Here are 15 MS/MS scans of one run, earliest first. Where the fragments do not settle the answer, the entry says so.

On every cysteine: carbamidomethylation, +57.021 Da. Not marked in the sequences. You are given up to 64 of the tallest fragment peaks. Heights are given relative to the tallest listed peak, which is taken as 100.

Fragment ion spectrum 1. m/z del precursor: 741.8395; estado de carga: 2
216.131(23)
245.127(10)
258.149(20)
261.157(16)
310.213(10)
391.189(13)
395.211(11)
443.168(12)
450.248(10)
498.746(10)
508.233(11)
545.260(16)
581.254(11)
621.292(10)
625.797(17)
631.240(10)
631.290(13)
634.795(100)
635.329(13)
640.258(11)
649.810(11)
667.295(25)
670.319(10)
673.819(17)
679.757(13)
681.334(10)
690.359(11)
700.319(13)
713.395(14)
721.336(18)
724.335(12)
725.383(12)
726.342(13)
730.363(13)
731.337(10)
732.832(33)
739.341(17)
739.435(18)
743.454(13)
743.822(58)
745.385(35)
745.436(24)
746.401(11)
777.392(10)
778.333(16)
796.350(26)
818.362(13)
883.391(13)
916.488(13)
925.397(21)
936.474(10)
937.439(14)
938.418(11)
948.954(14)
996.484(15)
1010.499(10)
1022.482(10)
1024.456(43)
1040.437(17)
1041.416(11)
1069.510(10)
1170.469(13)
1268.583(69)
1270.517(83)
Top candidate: VITEDEQNYESR [90%]
Error: +0.7 ppm; Bond coverage: 5 of 11; Order taken from the database: V1-I2, T3-E4, Q7-Y9, E10-R12
Matched peaks: y2-NH3 (245.127), y3 (391.189), parent-H2O²⁺ (732.832), y6-H2O (778.333), y6 (796.350), y7 (925.397), y8 (1040.437), y10 (1270.517)

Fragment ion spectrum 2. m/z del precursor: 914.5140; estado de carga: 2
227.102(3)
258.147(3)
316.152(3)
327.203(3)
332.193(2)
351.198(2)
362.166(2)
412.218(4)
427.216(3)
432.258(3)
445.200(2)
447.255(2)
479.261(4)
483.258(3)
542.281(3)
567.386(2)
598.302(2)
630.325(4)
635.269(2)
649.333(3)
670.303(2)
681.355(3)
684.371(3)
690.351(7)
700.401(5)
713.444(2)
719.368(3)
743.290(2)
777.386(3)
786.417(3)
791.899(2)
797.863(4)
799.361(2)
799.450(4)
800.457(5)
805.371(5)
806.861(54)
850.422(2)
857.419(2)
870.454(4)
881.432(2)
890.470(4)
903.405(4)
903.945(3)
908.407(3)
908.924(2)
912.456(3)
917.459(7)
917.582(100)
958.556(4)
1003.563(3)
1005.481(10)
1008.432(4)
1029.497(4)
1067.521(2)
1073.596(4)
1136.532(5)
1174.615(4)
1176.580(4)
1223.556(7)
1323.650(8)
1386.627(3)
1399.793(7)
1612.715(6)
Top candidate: VESLPTKDPVLAVFGQK [90%]
Error: -0.4 ppm; Bond coverage: 7 of 16; Order taken from the database: V1-E2, P5-K7, P9-V13, G15-K17
Matched peaks: y2-NH3 (258.147), b3 (316.152), y3 (332.193), b8-NH3²⁺ (427.216), y4 (479.261), y13²⁺ (700.401), y15²⁺ (800.457), b8 (870.454), y10 (1073.596), y13 (1399.793)
Probably mixed in: LVPEYSMSLDEEGISR (2+, m/z 912.94): y4 (432.258), y7 (805.371), y9 (1005.481), y10 (1136.532), y11 (1223.556), y12 (1386.627), y14 (1612.715)

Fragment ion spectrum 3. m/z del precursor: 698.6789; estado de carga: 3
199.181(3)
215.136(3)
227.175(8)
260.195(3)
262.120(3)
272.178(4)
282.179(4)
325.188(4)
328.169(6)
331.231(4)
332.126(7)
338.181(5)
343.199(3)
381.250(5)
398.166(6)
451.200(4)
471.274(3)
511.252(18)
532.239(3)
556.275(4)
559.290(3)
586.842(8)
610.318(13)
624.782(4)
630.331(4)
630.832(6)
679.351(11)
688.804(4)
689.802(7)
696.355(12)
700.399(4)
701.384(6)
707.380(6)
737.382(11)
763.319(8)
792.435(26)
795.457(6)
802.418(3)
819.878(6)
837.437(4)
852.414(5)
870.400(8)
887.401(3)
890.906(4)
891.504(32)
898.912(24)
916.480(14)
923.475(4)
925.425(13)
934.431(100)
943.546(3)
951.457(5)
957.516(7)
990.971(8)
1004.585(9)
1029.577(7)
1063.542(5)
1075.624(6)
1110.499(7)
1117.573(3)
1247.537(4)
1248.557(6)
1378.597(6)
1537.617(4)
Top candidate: LIAGTIFMHEEDYNEALK [99%]
Error: +0.4 ppm; Bond coverage: 12 of 17; Taxon: Arabidopsis thaliana; Order taken from the database: I6-F7, Y13-E15, L17-K18
Matched peaks: a2 (199.181), b2 (227.175), y2 (260.195), y3 (331.231), IAGT internal (343.199), y11²⁺ (689.802), y6 (737.382), y13²⁺ (819.878), y7 (852.414), y14²⁺ (870.400), y15²⁺ (898.912), y16-H2O²⁺ (925.425), y16²⁺ (934.431), y17²⁺ (990.971), y9 (1110.499), y10 (1247.537), y11 (1378.597)

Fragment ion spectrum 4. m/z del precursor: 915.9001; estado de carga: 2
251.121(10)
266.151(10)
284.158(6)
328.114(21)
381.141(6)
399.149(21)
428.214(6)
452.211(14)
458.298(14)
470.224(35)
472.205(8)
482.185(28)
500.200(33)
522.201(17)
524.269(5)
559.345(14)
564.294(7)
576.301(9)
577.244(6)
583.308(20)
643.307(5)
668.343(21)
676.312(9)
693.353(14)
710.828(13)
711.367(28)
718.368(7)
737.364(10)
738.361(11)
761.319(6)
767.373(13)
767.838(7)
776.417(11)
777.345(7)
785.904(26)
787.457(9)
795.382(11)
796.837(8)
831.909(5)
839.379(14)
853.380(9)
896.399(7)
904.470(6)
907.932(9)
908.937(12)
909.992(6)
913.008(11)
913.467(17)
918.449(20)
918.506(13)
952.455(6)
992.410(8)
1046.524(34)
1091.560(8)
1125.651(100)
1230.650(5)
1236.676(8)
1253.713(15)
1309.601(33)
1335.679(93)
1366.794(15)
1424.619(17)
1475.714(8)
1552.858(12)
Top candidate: FMQDPMEIYVDDEAK [90%]
Error: +0.3 ppm; Bond coverage: 6 of 14; Order taken from the database: F1-Q3, P5-E7, D11-K15
Matched peaks: a2 (251.121), b4 (522.201), y5 (577.244), y6 (676.312), y13-H2O²⁺ (767.838), y7 (839.379), y8 (952.455), b8 (992.410), y11 (1309.601), y12 (1424.619)

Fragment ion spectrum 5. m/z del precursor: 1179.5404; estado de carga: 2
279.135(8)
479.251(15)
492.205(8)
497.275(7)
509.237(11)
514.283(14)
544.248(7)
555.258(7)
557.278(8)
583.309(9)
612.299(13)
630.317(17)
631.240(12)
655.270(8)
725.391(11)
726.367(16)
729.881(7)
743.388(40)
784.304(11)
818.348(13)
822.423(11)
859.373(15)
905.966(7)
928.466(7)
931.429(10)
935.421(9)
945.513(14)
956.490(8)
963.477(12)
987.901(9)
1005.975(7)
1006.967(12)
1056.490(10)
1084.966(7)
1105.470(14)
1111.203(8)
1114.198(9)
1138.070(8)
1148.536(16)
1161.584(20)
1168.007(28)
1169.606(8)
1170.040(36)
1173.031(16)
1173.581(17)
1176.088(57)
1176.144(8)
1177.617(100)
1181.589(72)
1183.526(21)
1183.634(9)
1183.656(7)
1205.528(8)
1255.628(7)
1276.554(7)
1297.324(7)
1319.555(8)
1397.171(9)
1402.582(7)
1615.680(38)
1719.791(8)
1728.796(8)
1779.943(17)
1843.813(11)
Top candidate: LSNSLDLPDTNFSGICDGYNR [90%]
Error: +2.9 ppm; Bond coverage: 5 of 20; Order taken from the database: L1-L5, P8-I15, C16-D17, G18-R21
Matched peaks: b5-H2O (497.275), y4 (509.237), b6-H2O (612.299), b6 (630.317), b7-H2O (725.391), b7-NH3 (726.367), b7 (743.388), y6 (784.304), b8-H2O (822.423), y14 (1615.680), y15 (1728.796), y16 (1843.813)

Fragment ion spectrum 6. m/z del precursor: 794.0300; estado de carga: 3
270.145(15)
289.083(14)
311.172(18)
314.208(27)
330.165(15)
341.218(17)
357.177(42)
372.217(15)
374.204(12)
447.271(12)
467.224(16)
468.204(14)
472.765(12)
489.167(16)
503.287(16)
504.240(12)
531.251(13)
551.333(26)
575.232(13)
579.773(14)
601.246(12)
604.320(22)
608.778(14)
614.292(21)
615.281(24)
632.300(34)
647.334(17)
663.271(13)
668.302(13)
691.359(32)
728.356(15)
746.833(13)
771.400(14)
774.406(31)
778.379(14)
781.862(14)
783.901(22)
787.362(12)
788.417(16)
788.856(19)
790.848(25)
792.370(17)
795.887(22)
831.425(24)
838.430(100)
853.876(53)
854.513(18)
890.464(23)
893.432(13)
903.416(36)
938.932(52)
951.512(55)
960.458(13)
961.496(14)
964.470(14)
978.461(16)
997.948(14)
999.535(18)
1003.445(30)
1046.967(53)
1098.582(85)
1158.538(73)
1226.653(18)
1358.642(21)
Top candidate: SSLSEAVESCIDAAGHEFDVTR [90%]
Error: +1.4 ppm; Bond coverage: 4 of 21; Order taken from the database: S1-L3, S4-E5, A6-V7, E8-A14, G15-R22
Matched peaks: b3-H2O (270.145), b4-H2O (357.177), y15²⁺ (853.876), y17²⁺ (938.932), y8 (960.458), y19²⁺ (1046.967)

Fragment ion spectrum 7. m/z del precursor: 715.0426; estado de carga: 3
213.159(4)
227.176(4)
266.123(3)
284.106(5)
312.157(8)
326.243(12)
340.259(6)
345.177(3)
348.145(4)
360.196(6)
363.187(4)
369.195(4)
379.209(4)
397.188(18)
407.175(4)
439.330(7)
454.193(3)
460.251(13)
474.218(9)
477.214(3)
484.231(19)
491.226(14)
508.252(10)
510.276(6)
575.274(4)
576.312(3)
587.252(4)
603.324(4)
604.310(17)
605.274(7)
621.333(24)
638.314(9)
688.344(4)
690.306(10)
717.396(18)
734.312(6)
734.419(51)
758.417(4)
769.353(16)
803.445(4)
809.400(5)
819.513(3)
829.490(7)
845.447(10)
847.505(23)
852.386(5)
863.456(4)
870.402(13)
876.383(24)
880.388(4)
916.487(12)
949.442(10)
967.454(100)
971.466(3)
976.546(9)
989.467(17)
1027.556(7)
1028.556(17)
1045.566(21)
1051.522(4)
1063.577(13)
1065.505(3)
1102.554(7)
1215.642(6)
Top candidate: QHLEILLESIPTMFQESK [99%]
Error: +1.3 ppm; Bond coverage: 13 of 17; Order taken from the database: Q1-H2, F14-Q15, E16-K18
Matched peaks: IL internal (227.176), b2 (266.123), ILL internal (340.259), y3-H2O (345.177), y3 (363.187), b3 (379.209), MFQ internal (407.175), y4-NH3 (474.218), PTMF internal (477.214), y8²⁺ (484.231), b4-NH3 (491.226), b4 (508.252), b5-H2O (603.324), b5-NH3 (604.310), PTMFQ internal (605.274), b5 (621.333), y5 (638.314), b6-NH3 (717.396), PTMFQE internal (734.312), b6 (734.419), y6 (769.353), a7 (819.513), b7-H2O (829.490), b7 (847.505), y7-H2O (852.386), y7 (870.402), y8-H2O (949.442), y8 (967.454), b8 (976.546), b9-H2O (1045.566), b9 (1063.577)

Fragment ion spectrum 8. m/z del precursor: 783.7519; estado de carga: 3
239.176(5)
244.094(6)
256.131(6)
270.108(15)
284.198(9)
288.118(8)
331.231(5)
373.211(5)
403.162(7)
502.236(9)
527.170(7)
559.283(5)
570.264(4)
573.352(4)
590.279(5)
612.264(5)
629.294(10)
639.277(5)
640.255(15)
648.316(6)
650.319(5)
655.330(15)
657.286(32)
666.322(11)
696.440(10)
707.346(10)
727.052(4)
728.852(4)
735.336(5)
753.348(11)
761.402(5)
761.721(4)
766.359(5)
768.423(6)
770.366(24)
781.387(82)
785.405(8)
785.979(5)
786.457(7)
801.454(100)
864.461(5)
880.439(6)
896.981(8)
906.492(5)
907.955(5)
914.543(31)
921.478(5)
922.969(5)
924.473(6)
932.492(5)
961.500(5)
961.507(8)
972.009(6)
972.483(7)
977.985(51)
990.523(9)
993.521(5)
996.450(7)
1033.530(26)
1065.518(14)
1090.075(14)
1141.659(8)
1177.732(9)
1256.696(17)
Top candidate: GILSGETSIQLTLQFLYSHNK [90%]
Error: -1.6 ppm; Bond coverage: 6 of 20; Order taken from the database: G1-I2, S4-G5, T7-F15, Y17-K21
Matched peaks: b3 (284.198), y5 (648.316), y19³⁺ (727.052), y6 (761.402), y15²⁺ (896.981), y16²⁺ (961.507), y18²⁺ (1033.530), y19²⁺ (1090.075)

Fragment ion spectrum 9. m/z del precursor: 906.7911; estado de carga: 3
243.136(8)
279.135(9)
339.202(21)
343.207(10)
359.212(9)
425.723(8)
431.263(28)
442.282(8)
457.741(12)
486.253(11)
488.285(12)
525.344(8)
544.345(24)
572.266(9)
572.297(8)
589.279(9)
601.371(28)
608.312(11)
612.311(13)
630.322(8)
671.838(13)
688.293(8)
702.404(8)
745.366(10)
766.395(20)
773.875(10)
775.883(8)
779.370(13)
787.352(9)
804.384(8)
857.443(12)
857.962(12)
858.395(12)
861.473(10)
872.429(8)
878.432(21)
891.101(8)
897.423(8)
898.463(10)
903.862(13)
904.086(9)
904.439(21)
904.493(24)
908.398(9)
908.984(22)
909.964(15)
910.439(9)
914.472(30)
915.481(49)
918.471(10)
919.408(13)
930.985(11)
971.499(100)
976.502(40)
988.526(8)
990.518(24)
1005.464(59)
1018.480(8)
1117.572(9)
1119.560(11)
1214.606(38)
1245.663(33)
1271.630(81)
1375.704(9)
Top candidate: VAASGDASQAFPLQFGSLGPDLM(ox)VPAR [90%]
Error: +1.2 ppm; Bond coverage: 10 of 26; Order taken from the database: V1-A7, S8-Q9, P12-Q14, F15-L18, P20-D21, L22-M23, P25-R27
Matched peaks: PLQ internal (339.202), y3 (343.207), y4 (442.282), y8²⁺ (457.741), y9²⁺ (486.253), b7 (572.266), PLQFGS internal (630.322), y6 (702.404), b9 (787.352), y16²⁺ (857.443), b10 (858.395), y8 (914.472), y17²⁺ (930.985), y9 (971.499), b11 (1005.464), y13 (1375.704)

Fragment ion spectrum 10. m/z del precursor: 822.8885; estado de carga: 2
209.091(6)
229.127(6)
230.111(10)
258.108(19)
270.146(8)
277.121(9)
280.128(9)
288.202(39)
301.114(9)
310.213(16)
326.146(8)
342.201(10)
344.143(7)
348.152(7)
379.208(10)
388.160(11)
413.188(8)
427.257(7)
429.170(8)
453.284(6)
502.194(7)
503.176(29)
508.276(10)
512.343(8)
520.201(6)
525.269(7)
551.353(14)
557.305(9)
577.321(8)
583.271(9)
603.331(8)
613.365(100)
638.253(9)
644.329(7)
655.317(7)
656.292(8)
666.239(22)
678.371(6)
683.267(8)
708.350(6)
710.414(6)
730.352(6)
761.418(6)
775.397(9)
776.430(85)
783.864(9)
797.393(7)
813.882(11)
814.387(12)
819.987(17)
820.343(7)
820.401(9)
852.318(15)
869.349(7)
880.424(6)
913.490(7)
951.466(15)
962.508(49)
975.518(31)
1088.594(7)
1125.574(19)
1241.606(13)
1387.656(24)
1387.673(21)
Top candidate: QEFDYWYPLDLR [99%]
Error: +0.3 ppm; Bond coverage: 6 of 11; Order taken from the database: Q1-E2, F3-D4, P8-D10, L11-R12
Matched peaks: a2 (230.111), b2 (258.108), EF internal (277.121), y2 (288.202), LDL internal (342.201), b4-H2O (502.194), b4-NH3 (503.176), b4 (520.201), y5 (613.365), b5-NH3 (666.239), b5 (683.267), y6 (776.430), parent-H2O²⁺ (813.882), parent-H2O²⁺ isotope (814.387), b6-NH3 (852.318), b6 (869.349), y7 (962.508), y8 (1125.574), y10 (1387.673)

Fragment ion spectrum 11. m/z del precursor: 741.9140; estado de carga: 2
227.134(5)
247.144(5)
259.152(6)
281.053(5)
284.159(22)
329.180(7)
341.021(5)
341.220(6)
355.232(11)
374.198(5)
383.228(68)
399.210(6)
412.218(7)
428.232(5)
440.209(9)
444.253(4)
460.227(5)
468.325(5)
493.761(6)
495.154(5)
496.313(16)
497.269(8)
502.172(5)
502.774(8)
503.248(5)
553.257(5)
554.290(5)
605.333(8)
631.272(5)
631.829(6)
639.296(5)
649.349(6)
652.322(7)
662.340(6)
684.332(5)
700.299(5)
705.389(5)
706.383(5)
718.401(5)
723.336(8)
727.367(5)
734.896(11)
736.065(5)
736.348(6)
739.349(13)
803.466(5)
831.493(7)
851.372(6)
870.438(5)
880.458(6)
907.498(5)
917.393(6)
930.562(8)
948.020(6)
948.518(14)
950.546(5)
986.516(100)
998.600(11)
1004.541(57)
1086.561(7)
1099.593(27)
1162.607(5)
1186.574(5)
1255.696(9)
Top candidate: (pyro)-QLEAQVLTIDTLR [90%]
Error: +3.0 ppm; Bond coverage: 3 of 12; Order taken from the database: Q1-Q5, T8-R13
Matched peaks: b5 (553.257), b6 (652.322), y6 (718.401), y7 (831.493), y8 (930.562)

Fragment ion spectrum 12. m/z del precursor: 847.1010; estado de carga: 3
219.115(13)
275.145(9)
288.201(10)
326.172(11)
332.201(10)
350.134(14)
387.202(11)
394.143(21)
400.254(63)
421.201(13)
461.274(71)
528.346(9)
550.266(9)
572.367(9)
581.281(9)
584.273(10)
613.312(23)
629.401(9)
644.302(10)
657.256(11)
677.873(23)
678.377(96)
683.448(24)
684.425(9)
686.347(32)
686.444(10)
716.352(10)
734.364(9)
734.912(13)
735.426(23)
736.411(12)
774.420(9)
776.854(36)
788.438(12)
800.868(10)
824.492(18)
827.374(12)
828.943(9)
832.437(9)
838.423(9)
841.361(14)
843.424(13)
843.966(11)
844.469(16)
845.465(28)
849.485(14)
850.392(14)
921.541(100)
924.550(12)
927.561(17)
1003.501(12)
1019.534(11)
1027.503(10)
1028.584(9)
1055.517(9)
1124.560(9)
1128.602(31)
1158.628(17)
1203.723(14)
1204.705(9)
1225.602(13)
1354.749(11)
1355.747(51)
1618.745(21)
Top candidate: SLGIHDLINFDFMDPPPAEALVK [90%]
Error: -0.7 ppm; Bond coverage: 6 of 22; Order taken from the database: S1-L7, N9-D11, F12-D14, P16-E19, A20-K23
Matched peaks: DFM internal (394.143), y9²⁺ (461.274), b11²⁺ (613.312), b7 (736.411), b14-H2O²⁺ (800.868), y8 (824.492), b8 (849.485), y9 (921.541), y10-NH3 (1019.534), b19²⁺ (1055.517), b11 (1225.602), b14 (1618.745)

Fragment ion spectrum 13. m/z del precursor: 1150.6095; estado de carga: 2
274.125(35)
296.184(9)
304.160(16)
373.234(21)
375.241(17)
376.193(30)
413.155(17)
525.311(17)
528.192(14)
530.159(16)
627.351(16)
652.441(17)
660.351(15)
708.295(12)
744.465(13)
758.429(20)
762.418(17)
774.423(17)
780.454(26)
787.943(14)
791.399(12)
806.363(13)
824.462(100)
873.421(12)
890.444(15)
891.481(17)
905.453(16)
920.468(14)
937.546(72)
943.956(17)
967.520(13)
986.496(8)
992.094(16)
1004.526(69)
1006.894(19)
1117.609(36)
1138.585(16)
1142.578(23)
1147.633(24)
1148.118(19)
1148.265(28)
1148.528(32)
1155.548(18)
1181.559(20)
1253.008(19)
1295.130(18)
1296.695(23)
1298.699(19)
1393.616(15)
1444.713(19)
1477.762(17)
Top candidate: VLFVCTANVIDMIPNPLLDR [90%]
Error: -1.0 ppm; Bond coverage: 5 of 19; Order taken from the database: V1-N8, D11-M12, P14-R20
Matched peaks: y7 (824.462), b8 (905.453), y8 (937.546), b9 (1004.526), b10 (1117.609), y11 (1296.695)

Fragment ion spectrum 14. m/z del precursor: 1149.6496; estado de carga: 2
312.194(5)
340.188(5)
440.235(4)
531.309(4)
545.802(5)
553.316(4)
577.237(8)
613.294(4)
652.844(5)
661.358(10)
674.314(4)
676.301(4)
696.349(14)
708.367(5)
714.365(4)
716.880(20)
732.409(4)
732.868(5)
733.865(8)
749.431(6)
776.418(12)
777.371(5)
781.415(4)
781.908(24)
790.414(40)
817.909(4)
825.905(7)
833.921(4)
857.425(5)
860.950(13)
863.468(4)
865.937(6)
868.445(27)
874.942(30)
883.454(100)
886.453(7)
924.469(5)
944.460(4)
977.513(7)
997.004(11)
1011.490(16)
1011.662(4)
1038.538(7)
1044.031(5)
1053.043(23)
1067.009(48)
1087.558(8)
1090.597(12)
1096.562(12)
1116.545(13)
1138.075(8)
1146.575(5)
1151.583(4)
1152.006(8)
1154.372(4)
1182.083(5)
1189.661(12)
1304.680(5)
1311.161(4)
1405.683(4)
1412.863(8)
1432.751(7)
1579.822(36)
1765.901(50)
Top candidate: GASDIVLTEPGLSVIISAVLTSR [60%] or none of these [40%]
Matched peaks: b9-H2O (868.445), b9 (886.453), y14 (1412.863)

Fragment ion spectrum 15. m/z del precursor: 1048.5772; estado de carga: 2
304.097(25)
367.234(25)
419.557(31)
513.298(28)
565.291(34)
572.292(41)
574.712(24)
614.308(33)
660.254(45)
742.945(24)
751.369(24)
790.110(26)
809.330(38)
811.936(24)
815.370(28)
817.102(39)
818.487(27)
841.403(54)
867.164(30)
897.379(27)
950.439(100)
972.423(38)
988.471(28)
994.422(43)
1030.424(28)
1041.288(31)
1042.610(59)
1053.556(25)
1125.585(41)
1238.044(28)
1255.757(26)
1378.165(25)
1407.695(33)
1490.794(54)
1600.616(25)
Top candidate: (pyro)-QATDETLVLVLETLQQAIK [60%] or none of these [40%]
Matched peaks: y9-H2O²⁺ (513.298), b8 (841.403), b10 (1053.556), y11 (1255.757)

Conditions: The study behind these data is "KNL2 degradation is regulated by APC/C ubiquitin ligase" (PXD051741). Sample origin: Arabidopsis thaliana. Recorded for this sample: extract: IgG bead affinity purification, in-gel tryptic digest. The digest was prepared with trypsin. Spectra were acquired on maXis.